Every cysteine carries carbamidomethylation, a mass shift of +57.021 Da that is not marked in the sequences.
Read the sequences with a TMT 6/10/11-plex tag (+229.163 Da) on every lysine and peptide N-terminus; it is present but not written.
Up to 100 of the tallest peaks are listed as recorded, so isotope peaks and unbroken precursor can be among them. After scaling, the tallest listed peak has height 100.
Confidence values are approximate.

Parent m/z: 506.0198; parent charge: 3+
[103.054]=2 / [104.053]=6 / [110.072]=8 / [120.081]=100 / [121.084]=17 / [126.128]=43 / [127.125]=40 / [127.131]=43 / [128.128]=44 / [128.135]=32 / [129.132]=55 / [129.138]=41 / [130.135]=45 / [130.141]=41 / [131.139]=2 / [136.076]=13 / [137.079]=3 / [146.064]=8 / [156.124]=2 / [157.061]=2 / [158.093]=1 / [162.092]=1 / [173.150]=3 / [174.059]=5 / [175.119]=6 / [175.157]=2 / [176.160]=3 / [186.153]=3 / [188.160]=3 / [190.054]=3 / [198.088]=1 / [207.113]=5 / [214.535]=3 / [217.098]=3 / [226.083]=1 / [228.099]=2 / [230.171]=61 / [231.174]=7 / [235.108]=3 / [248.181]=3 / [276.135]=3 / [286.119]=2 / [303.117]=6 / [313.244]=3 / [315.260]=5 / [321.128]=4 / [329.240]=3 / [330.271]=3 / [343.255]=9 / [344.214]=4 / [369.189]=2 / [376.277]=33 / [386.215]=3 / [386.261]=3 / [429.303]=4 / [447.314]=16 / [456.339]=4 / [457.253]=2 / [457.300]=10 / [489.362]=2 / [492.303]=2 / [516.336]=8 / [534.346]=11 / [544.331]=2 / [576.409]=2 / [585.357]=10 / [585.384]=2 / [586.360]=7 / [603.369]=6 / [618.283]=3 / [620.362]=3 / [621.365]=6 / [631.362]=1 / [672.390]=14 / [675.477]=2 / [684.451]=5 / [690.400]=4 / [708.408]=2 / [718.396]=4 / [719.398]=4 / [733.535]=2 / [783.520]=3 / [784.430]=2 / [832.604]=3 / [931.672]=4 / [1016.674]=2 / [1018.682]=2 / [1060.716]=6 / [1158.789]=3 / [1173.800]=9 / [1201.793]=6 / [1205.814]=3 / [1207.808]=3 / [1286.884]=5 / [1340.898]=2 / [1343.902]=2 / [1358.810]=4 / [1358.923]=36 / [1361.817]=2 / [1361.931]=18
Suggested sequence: LIEVVKK
Probability correct: 90%
Other contenders: nothing close
Molecular formula: C63[13C]12H133N12[15N]3O16
Theoretical neutral mass: 1515.0368 Da
Precursor error: +0.5 ppm
Backbone bonds with an ion: 6 of 6
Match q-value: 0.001
From protein: DNA topoisomerase 2-beta (TOP2B, Q02880)
Position in protein: 358-364
Taxon: Homo sapiens
Precursor neutral mass: 1515.038 Da
Order not fixed by the main ion series: none
Assignments: 126.128 reporter ion, 127.125 reporter ion, 127.131 reporter ion, 128.128 reporter ion, 128.135 reporter ion, 129.132 reporter ion, 129.138 reporter ion, 130.135 reporter ion, 130.141 reporter ion, 131.139 reporter ion, 230.171 whole tag, 231.174 whole tag M+1, 315.260 a1+, 343.255 b1+, 376.277 y1+, 456.339 b2+, 585.384 b3+, 684.451 b4+, 733.535 y2+, 783.520 b5+, 832.604 y3+, 931.672 y4+, 1060.716 y5+, 1173.800 y6+

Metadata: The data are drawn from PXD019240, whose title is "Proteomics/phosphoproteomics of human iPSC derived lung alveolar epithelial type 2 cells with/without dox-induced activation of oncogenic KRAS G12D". Material from Homo sapiens was analysed. Recorded for this sample: strain: iPSC line with NKX2-1 GFP and SFTPC tdTomato reporters; material: iPSC-derived alveolar epithelial type 2 cells; genotype: doxycycline-inducible KRAS G12D in AAVS1; extract: whole proteome; tmt mix: doxycycline vs vehicle. The digestion used trypsin. Note that the instrument was Q Exactive HF-X. Peaks come from MaxQuant's processed lists, in which most multiply charged fragments are given as 1+.